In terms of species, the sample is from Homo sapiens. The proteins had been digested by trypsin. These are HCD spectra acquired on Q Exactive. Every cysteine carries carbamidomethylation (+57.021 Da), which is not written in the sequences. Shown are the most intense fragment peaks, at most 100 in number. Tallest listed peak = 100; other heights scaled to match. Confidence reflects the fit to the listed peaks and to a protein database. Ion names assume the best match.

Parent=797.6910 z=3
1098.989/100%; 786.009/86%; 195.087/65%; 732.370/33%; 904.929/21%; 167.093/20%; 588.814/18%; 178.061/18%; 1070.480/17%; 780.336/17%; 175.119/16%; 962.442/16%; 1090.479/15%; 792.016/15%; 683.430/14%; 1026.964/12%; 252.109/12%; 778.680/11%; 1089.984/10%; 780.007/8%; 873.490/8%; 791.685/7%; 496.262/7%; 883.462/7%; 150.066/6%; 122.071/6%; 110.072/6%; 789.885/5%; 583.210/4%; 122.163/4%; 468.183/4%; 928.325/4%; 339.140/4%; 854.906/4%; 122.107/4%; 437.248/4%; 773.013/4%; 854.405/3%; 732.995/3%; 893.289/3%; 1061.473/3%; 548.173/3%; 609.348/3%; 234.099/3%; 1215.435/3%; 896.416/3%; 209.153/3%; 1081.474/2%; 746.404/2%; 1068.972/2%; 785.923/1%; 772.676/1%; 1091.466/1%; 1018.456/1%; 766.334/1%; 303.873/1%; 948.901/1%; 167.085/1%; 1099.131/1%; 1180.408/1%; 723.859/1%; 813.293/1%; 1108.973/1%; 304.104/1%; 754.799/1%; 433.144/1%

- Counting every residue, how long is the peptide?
  Length: 21 residues.

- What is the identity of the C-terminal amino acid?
  R, arginine.

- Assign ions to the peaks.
  175.119	y1 +R
496.262	y4 +PSH
609.348	y5 +L
746.404	y6 +H
883.462	y7 +H
588.814	y9^2 +HR
732.370	y12^2 +SAE
789.885	y13^2 +D
854.405	y14^2 +E
904.929	y15^2 +T
962.442	y16^2 +D
1026.964	y17^2 +E
1070.480	y18^2 +S
1098.989	y19^2 +G
732.995	y19^3
778.680	y20^3 +H
195.087	b2 +GH
252.109	b3 +G
339.140	b4 +S
468.183	b5 +E
583.210	b6 +D
813.293	b8 +TE
928.325	b9 +D
1215.435	b12 +SAE
754.799	b14^2 +HR
1108.973	b20^2
723.859	y12-NH3^2
896.416	y15-NH3^2
1018.456	y17-NH3^2
1061.473	y18-H2O^2
1089.984	y19-H2O^2
1090.479	y19-NH3^2
234.099	b3-H2O
167.093	a2
791.685	precursor-H2O^3
792.016	precursor-NH3^3
110.072	immonium H
854.906	y14^2 isotope

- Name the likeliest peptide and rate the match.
  GHGSEDTEDSAEHRHHLPSHR
Match probability: 99%